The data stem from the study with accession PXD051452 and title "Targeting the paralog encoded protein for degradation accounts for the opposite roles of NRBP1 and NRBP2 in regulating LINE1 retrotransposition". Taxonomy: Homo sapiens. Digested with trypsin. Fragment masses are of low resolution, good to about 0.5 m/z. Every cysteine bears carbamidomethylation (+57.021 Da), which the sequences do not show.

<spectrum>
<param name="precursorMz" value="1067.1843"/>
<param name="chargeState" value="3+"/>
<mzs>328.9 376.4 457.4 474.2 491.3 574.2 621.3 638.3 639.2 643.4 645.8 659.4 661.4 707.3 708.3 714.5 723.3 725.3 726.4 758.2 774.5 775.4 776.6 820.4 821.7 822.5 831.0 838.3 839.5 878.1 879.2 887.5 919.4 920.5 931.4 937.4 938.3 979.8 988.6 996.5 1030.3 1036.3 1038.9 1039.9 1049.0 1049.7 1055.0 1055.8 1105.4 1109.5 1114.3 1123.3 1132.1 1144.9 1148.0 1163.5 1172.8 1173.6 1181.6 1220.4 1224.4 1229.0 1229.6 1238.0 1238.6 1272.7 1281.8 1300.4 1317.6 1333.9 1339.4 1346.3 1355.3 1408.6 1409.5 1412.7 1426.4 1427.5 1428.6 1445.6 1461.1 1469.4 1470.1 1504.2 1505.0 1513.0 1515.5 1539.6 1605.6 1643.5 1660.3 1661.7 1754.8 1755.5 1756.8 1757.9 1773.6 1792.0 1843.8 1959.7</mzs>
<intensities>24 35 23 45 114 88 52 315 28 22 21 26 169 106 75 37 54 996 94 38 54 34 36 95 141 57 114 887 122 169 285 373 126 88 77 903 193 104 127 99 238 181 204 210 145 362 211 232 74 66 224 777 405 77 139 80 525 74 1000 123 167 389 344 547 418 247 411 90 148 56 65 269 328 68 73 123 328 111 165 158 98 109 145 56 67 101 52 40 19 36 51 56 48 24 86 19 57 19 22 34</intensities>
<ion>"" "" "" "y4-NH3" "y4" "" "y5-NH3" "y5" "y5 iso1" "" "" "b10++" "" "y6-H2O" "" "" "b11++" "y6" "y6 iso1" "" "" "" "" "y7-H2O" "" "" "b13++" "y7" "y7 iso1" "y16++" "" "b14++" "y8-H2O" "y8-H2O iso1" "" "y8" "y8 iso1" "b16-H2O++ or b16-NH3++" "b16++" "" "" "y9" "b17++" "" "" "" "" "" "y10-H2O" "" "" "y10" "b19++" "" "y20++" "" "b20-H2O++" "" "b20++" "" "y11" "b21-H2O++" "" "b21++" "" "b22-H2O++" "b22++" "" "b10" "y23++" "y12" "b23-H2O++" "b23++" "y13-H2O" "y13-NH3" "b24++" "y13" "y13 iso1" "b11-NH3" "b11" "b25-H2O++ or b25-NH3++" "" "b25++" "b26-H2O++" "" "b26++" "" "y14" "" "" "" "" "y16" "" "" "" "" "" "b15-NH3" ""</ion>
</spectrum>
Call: QLYEEEIRE[Methyl]LQSQISDTSVVLSM[Oxidation]DNSR (65%) / QLYEEEIR[Methyl]ELQSQISDTSVVLSM[Oxidation]DNSR (20%)
Protein: Keratin, type II cytoskeletal 8 (KRT8, P05787)
Species: Homo sapiens